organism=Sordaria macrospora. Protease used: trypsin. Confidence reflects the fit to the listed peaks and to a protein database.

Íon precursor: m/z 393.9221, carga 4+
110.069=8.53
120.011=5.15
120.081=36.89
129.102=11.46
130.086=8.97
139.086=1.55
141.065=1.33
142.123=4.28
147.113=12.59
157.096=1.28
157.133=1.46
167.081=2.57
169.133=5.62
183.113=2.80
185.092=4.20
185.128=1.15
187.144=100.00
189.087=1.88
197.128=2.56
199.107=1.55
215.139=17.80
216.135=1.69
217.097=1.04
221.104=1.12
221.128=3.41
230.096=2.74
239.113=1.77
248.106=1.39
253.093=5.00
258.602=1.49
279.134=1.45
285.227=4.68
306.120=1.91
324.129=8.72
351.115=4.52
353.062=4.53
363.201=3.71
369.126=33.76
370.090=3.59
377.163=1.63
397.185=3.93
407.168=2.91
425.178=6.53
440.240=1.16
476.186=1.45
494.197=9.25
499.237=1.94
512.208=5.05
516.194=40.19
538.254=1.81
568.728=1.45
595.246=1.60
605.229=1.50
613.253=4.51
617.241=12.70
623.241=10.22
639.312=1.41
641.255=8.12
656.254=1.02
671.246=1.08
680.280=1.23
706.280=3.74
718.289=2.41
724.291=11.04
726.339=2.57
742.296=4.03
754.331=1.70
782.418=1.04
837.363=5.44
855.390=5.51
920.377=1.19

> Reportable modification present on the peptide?
Yes, it has cysteinylation on C12.

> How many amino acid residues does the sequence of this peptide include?
Number of residues: 13.

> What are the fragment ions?
110.069 is imm H, 120.081 is imm F, 129.102 is y1-H2O, 130.086 is y1-NH3, 147.113 is y1, 157.133 is internal LA-CO, 185.128 is internal LA, 187.144 is a2, 189.087 is internal TS, 197.128 is b2-H2O, 215.139 is b2, 221.104 is internal HT-H2O, 239.113 is internal HT, 253.093 is internal DH, 258.602 is y3++, 324.129 is internal ADH, 351.115 is y2-H2O, 369.126 is y2, 370.090 is internal FC(+119.00), 425.178 is internal ADHT, 516.194 is y3, 538.254 is b5, 617.241 is y4, 639.312 is b6, 718.289 is y5, 726.339 is b7, 837.363 is b8-H2O, 855.390 is b8

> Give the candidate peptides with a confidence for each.
TLADHTSETTFC(+119.00)K
Probability: 90%
Not ruled out: none